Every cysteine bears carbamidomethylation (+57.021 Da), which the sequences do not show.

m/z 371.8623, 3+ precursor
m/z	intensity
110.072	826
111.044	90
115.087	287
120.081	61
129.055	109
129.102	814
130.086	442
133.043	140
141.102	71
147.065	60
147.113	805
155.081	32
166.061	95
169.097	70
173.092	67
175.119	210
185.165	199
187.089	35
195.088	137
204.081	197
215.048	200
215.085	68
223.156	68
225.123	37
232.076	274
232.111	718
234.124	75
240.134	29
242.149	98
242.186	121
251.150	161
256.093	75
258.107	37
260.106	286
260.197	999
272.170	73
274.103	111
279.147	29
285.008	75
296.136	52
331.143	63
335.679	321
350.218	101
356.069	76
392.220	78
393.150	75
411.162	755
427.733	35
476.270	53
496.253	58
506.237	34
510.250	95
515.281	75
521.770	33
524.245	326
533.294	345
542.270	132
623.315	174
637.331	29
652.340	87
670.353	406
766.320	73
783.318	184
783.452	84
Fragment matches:
- 147.113: y_1
- 260.197: y_2
- 476.270: y_4
- 533.294: y_5
- 670.353: y_6
- 335.679: y_6(2+)
- 392.220: y_7(2+)
- 521.770: y_9(2+)
- 232.076: b_2
- 331.143: b_3
- 129.102: y_1-18
- 130.086: y_1-17
- 242.186: y_2-18
- 515.281: y_5-18
- 652.340: y_6-18
- 204.081: a_2
- 195.088: HG internal
- 223.156: IH-28 internal
- 232.111: CV-28 internal
- 251.150: IH internal
- 256.093: GTD-18 internal
- 260.106: CV internal
- 274.103: GTD internal
- 296.136: HGT internal
- 350.218: VIH internal
- 411.162: HGTD internal
- 510.250: CVIH internal
- 110.072: immonium H
- 133.043: immonium C(cam)
Candidates, best first: {"ACVIHGTDLK": 0.99}
Modified residues: only the fixed ones
Mass error: +0.2 ppm
Intensity explained: 72%
Cleavages seen: 8 of 9
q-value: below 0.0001
Observed mass: 1112.565 Da
Order taken from the database: T7-D8

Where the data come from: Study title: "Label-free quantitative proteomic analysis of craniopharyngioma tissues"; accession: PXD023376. The biological source of the sample is Homo sapiens. Sample conditions: material: tumor tissue; clinical group: adamantinomatous craniopharyngioma. Protein cleavage by trypsin. Precursors were fragmented using HCD; instrument: Q Exactive Plus.